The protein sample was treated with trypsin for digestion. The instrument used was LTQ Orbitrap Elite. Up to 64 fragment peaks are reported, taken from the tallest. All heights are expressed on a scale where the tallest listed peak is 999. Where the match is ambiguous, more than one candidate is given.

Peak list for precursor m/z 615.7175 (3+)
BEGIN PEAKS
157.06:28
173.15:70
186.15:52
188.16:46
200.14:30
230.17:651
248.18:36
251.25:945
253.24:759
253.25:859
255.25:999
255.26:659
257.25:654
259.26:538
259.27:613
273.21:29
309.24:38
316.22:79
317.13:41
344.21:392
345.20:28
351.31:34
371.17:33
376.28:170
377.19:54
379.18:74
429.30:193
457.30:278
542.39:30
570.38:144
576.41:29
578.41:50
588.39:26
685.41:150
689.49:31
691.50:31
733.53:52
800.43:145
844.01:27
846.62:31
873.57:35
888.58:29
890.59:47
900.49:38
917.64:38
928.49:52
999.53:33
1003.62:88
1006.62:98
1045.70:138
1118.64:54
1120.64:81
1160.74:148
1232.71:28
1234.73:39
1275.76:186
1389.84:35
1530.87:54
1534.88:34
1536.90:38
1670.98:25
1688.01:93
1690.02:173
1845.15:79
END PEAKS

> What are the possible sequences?
1. (tmt)-NIIN(deam)DQALK(tmt)K(tmt) (0.99)

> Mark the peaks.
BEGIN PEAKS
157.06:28 ?
173.15:70 ?
186.15:52 ?
188.16:46 ?
200.14:30 ?
230.17:651 whole tag
248.18:36 ?
251.25:945 ?
253.24:759 ?
253.25:859 ?
255.25:999 ?
255.26:659 ?
257.25:654 ?
259.26:538 ?
259.27:613 ?
273.21:29 ?
309.24:38 ?
316.22:79 a1
317.13:41 ?
344.21:392 b1
345.20:28 ?
351.31:34 ?
371.17:33 ?
376.28:170 y1
377.19:54 ?
379.18:74 ?
429.30:193 a2
457.30:278 b2
542.39:30 a3
570.38:144 b3
576.41:29 ?
578.41:50 ?
588.39:26 ?
685.41:150 b4
689.49:31 ?
691.50:31 ?
733.53:52 y2
800.43:145 b5
844.01:27 ?
846.62:31 y3
873.57:35 ?
888.58:29 ?
890.59:47 ?
900.49:38 a6
917.64:38 ?
928.49:52 b6
999.53:33 b7
1003.62:88 ?
1006.62:98 ?
1045.70:138 ?
1118.64:54 ?
1120.64:81 ?
1160.74:148 y6
1232.71:28 ?
1234.73:39 ?
1275.76:186 y7
1389.84:35 ?
1530.87:54 ?
1534.88:34 ?
1536.90:38 ?
1670.98:25 ?
1688.01:93 ?
1690.02:173 ?
1845.15:79 prec
END PEAKS

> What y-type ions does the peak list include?
y1, y2, y3, y6 and y7.